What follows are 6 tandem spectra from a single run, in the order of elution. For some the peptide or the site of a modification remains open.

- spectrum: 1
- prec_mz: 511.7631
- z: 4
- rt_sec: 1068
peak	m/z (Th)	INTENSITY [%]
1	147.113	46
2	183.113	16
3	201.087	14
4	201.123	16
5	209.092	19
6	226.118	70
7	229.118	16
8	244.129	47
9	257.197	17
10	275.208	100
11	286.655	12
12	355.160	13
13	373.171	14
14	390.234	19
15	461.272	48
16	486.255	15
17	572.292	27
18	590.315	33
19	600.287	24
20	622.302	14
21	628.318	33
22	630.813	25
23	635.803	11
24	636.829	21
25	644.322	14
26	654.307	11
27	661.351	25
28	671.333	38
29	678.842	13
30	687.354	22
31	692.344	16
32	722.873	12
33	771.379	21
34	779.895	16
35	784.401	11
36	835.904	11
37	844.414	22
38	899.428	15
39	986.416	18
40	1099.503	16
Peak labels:
| m/z | ion |
|---|---|
| 147.113 | y(1) +K |
| 275.208 | y(2) +K |
| 390.234 | y(3) +D |
| 461.272 | y(4) +A |
| 590.315 | y(5) +E |
| 661.351 | y(6) +A |
| 630.813 | y(11)++ |
| 687.354 | y(12)++ +I |
| 722.873 | y(13)++ +A |
| 779.895 | y(14)++ +N |
| 844.414 | y(15)++ +E |
| 644.322 | y(17)+++ +DK |
| 229.118 | b(2) +LD |
| 486.255 | b(4) +KE |
| 671.333 | b(6) +NA |
| 628.318 | b(11)++ |
| 692.344 | b(12)++ +Q |
| 257.197 | y(2)-H2O |
| 286.655 | y(5)-H2O++ |
| 622.302 | y(11)-NH3++ |
| 678.842 | y(12)-NH3++ |
| 771.379 | y(14)-NH3++ |
| 835.904 | y(15)-NH3++ |
| 654.307 | b(6)-NH3 |
| 201.123 | a(2) |
| 201.087 | int. AE |
| 244.129 | int. DK |
| 355.160 | int. DKE-H2O |
| 373.171 | int. DKE |
Leading candidate: LDKENAIDRAEQAEADKK, probability 50% / LDKENALDRAEQAEADKK, probability 50%
Leucine and isoleucine cannot be told apart here.
Precursor neutral mass: 2043.023 Da

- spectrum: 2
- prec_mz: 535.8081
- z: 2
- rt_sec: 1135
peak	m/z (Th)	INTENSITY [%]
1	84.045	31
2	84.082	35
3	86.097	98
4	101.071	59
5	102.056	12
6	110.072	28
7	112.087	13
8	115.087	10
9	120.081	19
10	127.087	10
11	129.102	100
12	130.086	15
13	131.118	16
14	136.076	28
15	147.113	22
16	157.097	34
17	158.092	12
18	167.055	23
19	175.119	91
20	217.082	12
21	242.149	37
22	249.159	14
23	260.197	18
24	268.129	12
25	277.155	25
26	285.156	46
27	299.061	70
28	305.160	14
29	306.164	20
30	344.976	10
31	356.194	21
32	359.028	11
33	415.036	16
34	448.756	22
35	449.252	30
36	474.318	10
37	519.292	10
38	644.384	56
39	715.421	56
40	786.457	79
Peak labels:
| m/z | ion |
|---|---|
| 175.119 | y(1) +R |
| 644.384 | y(6) |
| 715.421 | y(7) +A |
| 786.457 | y(8) +A |
| 157.097 | b(1) +(+43.01)-L |
| 285.156 | b(2) +Q |
| 356.194 | b(3) +A |
| 448.756 | b(9)++ |
| 158.092 | y(1)-NH3 |
| 449.252 | y(9)-NH3++ |
| 268.129 | b(2)-NH3 |
| 129.102 | a(1) |
| 84.045 | immonium Q-NH3 |
| 84.082 | immonium K-NH3 |
| 86.097 | immonium L/I |
| 101.071 | immonium Q |
| 112.087 | immonium R-NH3 |
Leading candidate: (+43.01)-LQAAGNAVKR, probability 99%
PTMs: carbamylation on the N-terminus; Chemical formula: C44H79N17O14; Calculated mass: 1069.5992 Da; Precursor error: +2.2 ppm; Share of listed intensity explained: 64%; Precursor neutral mass: 1069.602 Da

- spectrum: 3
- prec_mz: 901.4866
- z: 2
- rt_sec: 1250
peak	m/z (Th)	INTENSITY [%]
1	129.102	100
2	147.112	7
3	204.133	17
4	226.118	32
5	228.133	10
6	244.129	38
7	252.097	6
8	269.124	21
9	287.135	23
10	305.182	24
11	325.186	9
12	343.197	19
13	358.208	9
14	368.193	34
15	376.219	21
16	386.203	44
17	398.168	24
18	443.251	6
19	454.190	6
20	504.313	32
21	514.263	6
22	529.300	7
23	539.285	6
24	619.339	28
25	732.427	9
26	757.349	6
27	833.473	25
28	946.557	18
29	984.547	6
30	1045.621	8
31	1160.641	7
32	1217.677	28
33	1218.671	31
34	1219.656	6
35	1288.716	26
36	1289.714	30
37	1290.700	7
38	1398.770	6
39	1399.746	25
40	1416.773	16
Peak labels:
| m/z | ion |
|---|---|
| 147.112 | y(1) +K |
| 204.133 | y(2) +G |
| 305.182 | y(3) +T |
| 376.219 | y(4) +A |
| 504.313 | y(5) +K |
| 619.339 | y(6) +D |
| 732.427 | y(7) +I |
| 833.473 | y(8) +T |
| 946.557 | y(9) +I |
| 1045.621 | y(10) +V |
| 1160.641 | y(11) +D |
| 1217.677 | y(12) +G |
| 1288.716 | y(13) +A |
| 1416.773 | y(14) +Q |
| 287.135 | b(2) +(+43.01)-DK |
| 386.203 | b(3) +V |
| 514.263 | b(4) +Q |
| 757.349 | b(7) +AGD |
| 129.102 | y(1)-H2O |
| 1398.770 | y(14)-H2O |
| 1399.746 | y(14)-NH3 |
| 269.124 | b(2)-H2O |
| 368.193 | b(3)-H2O |
| 358.208 | a(3) |
| 228.133 | int. VQ |
| 244.129 | int. DK |
| 443.251 | int. ITID |
| 1218.671 | y(12) M+1 |
| 1289.714 | y(13) M+1 |
Leading candidate: (+43.01)-DKVQAGDVITIDKATGK, probability 99%
PTMs: carbamylation on the N-terminus; Chemical formula: C76H132N22O28; Calculated mass: 1800.9581 Da; Precursor error: +0.3 ppm; Share of listed intensity explained: 84%; Protein: RuvB-like 2 (RUVBL2, Q9Y230); Protein's organism: Homo sapiens; Precursor neutral mass: 1800.959 Da

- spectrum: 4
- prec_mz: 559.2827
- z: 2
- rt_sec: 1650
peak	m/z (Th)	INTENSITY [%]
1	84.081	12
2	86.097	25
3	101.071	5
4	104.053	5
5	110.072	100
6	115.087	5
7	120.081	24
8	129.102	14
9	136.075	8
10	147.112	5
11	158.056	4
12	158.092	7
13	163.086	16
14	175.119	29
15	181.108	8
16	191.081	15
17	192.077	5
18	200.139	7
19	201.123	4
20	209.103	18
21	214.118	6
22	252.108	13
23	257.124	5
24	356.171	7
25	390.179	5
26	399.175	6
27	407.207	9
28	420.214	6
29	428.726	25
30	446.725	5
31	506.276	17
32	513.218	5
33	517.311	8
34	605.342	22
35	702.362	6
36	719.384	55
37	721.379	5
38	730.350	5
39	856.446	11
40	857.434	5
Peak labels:
| m/z | ion |
|---|---|
| 175.119 | y(1) +R |
| 407.207 | y(3) +TM |
| 506.276 | y(4) +V |
| 605.342 | y(5) +V |
| 719.384 | y(6) +N |
| 856.446 | y(7) +H |
| 428.726 | y(7)++ |
| 191.081 | b(1) +(+43.01)-F |
| 399.175 | b(3) +AH |
| 513.218 | b(4) +N |
| 158.092 | y(1)-NH3 |
| 390.179 | y(3)-NH3 |
| 702.362 | y(6)-NH3 |
| 420.214 | y(7)-NH3++ |
| 163.086 | a(1) |
| 181.108 | int. AH-CO |
| 201.123 | int. VT |
| 209.103 | int. AH |
| 214.118 | int. NV |
| 252.108 | int. HN |
| 104.053 | immonium M |
| 110.072 | immonium H |
| 120.081 | immonium F |
Leading candidate: (+43.01)-FAHNVVTMR, probability 99%
PTMs: carbamylation on the N-terminus; Chemical formula: C48H76N16O13S; Calculated mass: 1116.5498 Da; Precursor error: +0.9 ppm; Share of listed intensity explained: 76%; Protein: Inter-alpha-trypsin inhibitor heavy chain H3 (ITIH3, Q06033); Protein's organism: Homo sapiens; Precursor neutral mass: 1116.551 Da

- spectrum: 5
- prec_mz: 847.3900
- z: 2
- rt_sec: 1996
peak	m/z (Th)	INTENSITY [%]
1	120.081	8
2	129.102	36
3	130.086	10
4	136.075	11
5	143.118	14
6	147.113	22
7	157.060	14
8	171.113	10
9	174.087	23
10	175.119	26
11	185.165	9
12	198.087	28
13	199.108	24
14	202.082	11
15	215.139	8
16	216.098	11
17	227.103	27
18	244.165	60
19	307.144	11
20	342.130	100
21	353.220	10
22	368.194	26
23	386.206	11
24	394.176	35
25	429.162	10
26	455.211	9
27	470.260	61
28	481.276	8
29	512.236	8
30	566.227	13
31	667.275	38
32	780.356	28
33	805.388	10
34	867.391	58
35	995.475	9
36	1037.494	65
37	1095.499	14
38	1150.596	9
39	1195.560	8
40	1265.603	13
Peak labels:
| m/z | ion |
|---|---|
| 147.113 | y(1) +K |
| 307.144 | y(2) +C(+57.02) |
| 394.176 | y(3) +S |
| 566.227 | y(5) +GD |
| 667.275 | y(6) +T |
| 780.356 | y(7) +L |
| 867.391 | y(8) +S |
| 1037.494 | y(10) +GL |
| 1265.603 | y(12) +DL |
| 202.082 | b(2) +NS |
| 129.102 | y(1)-H2O |
| 130.086 | y(1)-NH3 |
| 174.087 | a(2) |
| 342.130 | int. PED |
| 429.162 | int. SPED |
| 455.211 | int. PEDL |
| 512.236 | int. PEDLG |
Leading candidate: NSPEDLGLSLTGDSC(+57.02)K picked at isotope +1, probability 85%
PTMs: carbamidomethylation on C15; Chemical formula: C68H113N19O29S; Calculated mass: 1691.7672 Da; Share of listed intensity explained: 54%; Protein: TP53-binding protein 1 (TP53BP1, Q12888); Protein's organism: Homo sapiens; Precursor neutral mass: 1692.765 Da (M+1 peak)

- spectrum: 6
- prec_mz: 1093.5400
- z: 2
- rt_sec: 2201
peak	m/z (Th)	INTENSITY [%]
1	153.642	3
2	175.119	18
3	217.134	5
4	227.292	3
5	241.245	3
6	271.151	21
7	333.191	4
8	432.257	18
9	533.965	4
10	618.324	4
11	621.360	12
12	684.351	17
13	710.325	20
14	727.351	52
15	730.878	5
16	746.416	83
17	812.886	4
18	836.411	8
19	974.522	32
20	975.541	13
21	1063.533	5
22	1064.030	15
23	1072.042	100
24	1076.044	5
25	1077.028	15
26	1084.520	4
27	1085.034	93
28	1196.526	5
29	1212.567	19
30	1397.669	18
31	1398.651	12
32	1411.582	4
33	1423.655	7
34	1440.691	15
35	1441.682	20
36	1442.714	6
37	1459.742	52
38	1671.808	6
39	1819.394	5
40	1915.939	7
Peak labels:
| m/z | ion |
|---|---|
| 175.119 | y(1) +R |
| 333.191 | y(3) +SA |
| 432.257 | y(4) +V |
| 618.324 | y(6) +GE |
| 746.416 | y(7) +K |
| 974.522 | y(9) +ID |
| 1459.742 | y(14) |
| 1671.808 | y(16) +PD |
| 836.411 | y(16)++ |
| 1915.939 | y(18) +PF |
| 271.151 | b(2) +(+43.01)-AR |
| 727.351 | b(6) |
| 1212.567 | b(11) |
| 1440.691 | b(13) +ID |
| 1442.714 | y(14)-NH3 |
| 710.325 | b(6)-NH3 |
| 1423.655 | b(13)-NH3 |
| 1085.034 | prec-NH3++ |
Leading candidate: (+43.01)-ARPFPDGLAEDIDKGEVSAR, probability 90%
PTMs: carbamylation on the N-terminus; Chemical formula: C93H148N28O33; Calculated mass: 2185.0764 Da; Precursor error: -5.0 ppm; Share of listed intensity explained: 63%; Protein: Elongation factor 2 (EEF2, P13639); Protein's organism: Homo sapiens; Precursor neutral mass: 2185.065 Da

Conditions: Sampled organism(s): Homo sapiens. Sample conditions: material: lung tissue; clinical group: lung squamous cell carcinoma tumor; method: label-free LC-MS/MS, Q Exactive, basic reversed-phase fractionation; fraction: bRPLC fraction 09. The enzyme used for digestion was trypsin. The fragmentation method was HCD.